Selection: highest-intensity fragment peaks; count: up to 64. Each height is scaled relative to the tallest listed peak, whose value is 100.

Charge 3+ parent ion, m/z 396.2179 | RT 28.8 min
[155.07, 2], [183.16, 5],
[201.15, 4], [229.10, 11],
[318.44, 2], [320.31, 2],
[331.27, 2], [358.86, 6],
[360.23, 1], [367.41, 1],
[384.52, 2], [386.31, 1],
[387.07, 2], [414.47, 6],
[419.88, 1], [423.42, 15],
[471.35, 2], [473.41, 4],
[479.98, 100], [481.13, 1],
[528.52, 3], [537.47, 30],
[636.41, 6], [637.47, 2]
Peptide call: LDIEKEQGVR
Est. probability: 0.99
Modifications: none; Calculated mass: 1185.6354 Da; Error: -2.9 ppm; Intensity explained: 79%; Protein: Bacterodales T6SS protein TssB (ERS852511_03992, A0A174SYS8); Protein positions: 102-111; Taxon: Bacteroides thetaiotaomicron; Neutral mass: 1185.632 Da
What each peak is:
201.15,a2
229.10,b2
414.47,y7-H2O^2
423.42,y7^2
479.98,y8^2
528.52,y9-H2O^2
537.47,y9^2

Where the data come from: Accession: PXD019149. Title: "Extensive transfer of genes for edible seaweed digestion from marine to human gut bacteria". Organism: Bacteroides thetaiotaomicron. Sample details: strain: 3731. Enzymatic digestion was performed using trypsin. Instrument: LTQ Orbitrap Classic; fragmentation: CID. Fragment tolerance: 0.5 m/z.